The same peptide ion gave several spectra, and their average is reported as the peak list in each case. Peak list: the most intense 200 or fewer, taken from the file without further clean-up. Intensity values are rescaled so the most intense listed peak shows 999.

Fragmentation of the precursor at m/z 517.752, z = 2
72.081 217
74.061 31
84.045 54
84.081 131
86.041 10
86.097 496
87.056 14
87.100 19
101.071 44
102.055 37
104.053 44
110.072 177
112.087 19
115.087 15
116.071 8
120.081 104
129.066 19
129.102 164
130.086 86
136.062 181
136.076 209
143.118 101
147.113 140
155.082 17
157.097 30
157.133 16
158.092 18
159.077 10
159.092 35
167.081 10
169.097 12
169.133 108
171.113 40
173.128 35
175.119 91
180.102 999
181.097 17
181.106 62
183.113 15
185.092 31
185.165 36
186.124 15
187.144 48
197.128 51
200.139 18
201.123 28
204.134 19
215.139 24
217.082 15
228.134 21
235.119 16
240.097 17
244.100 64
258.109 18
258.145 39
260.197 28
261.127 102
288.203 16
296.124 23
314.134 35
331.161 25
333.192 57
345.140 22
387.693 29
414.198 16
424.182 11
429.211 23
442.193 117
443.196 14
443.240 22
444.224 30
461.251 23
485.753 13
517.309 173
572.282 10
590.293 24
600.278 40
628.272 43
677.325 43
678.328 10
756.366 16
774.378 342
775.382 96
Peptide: LM[Oxidation]PSEQWK
Conf.: almost certain, 99%
Mods: oxidation on M2
Calculated monoisotopic mass: 1033.4903 Da
Intensity explained: 42%
Backbone bonds with an ion: 6 of 7
Source protein: Xanthine-guanine phosphoribosyltransferase (gpt, P0A9M5)
Residues: 23-30
Protein's organism: Escherichia coli
Order not shown by the fragments: L1-M2
Peak labels: 147.11 y1, 333.19 y2, 461.25 y3, 590.29 y4, 677.33 y5, 774.38 y6, 387.69 y6^2+, 261.13 b2, 129.10 y1-H2O, 130.09 y1-NH3, 443.24 y3-H2O, 444.22 y3-NH3, 572.28 y4-H2O, 756.37 y6-H2O, 197.13 b2-CH4SO, 485.75 precursor-CH4SO^2+, 296.12 internal PSE-H2O, 314.13 internal PSE, 345.14 internal SEQ, 442.19 internal PSEQ, 628.27 internal PSEQW, 84.05 E-H2O immonium, 84.08 K-NH3 immonium, 86.10 L/I immonium, 101.07 Q immonium, 102.06 E immonium, 104.05 M immonium, 159.09 W immonium, 87.10 L/I immonium iso1, 443.20 internal PSEQ iso1, 678.33 y5 iso1, 775.38 y6 iso1

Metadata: Organism: Escherichia coli. The fragments were produced by HCD.